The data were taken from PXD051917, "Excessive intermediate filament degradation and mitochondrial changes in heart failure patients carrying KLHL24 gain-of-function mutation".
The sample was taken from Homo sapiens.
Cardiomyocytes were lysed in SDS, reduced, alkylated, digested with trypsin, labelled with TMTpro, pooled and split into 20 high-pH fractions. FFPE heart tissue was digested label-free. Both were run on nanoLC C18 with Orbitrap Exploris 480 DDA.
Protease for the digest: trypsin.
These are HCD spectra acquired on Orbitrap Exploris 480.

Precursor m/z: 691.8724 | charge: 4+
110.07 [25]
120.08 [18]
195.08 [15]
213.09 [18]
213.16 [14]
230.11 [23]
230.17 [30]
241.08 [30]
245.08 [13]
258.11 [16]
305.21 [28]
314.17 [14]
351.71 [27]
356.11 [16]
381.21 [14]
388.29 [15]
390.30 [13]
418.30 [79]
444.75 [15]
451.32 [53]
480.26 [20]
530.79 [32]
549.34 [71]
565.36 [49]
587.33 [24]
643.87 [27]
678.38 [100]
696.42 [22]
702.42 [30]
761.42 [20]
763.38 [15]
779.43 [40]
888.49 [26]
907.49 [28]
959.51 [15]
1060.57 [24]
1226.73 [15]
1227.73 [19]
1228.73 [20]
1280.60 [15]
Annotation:
110.07	Imm-H
213.16	int(VL)
230.11	int(TQ)
245.08	int(ED)
258.11	int(QE)
305.21	whole tag
314.17	int(DVV)
351.71	y(3)^2
390.30	a(1)
418.30	b(1)
444.75	y(5)^2
451.32	y(1)
480.26	y(6)^2
530.79	y(7)^2
549.34	b(2)
565.36	y(2)
587.33	y(8)^2
643.87	y(9)^2
678.38	b(3)
702.42	y(3)
761.42	b(4)-18
779.43	b(4)
888.49	y(5)
907.49	b(5)
959.51	y(6)
1060.57	y(7)
1280.60	b(8)
Potential peptides:
1. [+304.2071]-LMETQEEDVVLLTAGEHNK[+304.2071] (prob. 0.99)
Modifications: a TMTpro tag on the N-terminus and a TMTpro tag on K19
Chemical formula: C107[13C]14H200N26[15N]4O40S
Theoretical neutral mass: 2763.4610 Da
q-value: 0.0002
Precursor neutral mass: 2763.460 Da